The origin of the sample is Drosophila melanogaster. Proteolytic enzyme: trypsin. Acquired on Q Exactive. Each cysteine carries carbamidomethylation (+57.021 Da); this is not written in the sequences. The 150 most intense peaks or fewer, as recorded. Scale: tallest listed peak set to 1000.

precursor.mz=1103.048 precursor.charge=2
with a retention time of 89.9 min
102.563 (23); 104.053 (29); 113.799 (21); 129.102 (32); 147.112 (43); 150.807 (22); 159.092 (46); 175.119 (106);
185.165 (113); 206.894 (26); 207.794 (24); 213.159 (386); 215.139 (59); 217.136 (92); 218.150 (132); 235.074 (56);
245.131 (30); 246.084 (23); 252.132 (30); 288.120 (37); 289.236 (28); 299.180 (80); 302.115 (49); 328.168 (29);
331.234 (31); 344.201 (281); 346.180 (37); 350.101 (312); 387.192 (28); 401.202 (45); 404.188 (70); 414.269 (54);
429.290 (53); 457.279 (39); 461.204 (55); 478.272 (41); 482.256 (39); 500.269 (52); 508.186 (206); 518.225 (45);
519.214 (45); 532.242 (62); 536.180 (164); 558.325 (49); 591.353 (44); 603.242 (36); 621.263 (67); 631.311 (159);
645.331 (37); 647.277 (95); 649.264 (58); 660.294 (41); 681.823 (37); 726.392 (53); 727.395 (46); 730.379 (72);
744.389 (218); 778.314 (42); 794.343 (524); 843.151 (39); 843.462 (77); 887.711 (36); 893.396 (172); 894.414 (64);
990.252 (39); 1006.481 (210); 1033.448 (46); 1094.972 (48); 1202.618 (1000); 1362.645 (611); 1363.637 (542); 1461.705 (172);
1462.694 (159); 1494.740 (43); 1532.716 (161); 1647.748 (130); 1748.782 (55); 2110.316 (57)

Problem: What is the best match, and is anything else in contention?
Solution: LVMITDAVCPVLVFQDNDR [90%]

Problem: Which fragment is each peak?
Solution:
175.119,y1
404.188,y3
519.214,y4
647.277,y5
794.343,y6
893.396,y7
1006.481,y8
1202.618,y10
1362.645,y11
681.823,y11(2+)
1461.705,y12
1647.748,y14
213.159,b2
344.201,b3
457.279,b4
558.325,b5
744.389,b7
843.462,b8
726.392,b7-H2O
185.165,a2
429.290,a4
215.139,int(IT)
217.136,int(MI-CO)
245.131,int(MI)
288.120,int(TDA)
328.168,int(MIT-H2O)
346.180,int(MIT)
401.202,int(ITDA)
461.204,int(MITD)
104.053,imm. M
727.395,b7-H2O iso1
1363.637,y11 iso1

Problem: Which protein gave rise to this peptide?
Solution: Adenosine kinase (Adk1, Q8T3U8), residues 307 to 325.

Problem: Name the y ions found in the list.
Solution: y1, y3, y4, y5, y6, y7, y8, y10, y11, y12 and y14.

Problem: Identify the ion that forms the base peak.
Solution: It is y10 at m/z 1202.618: the last 10 residues (PVLVFQDNDR), charge 1+.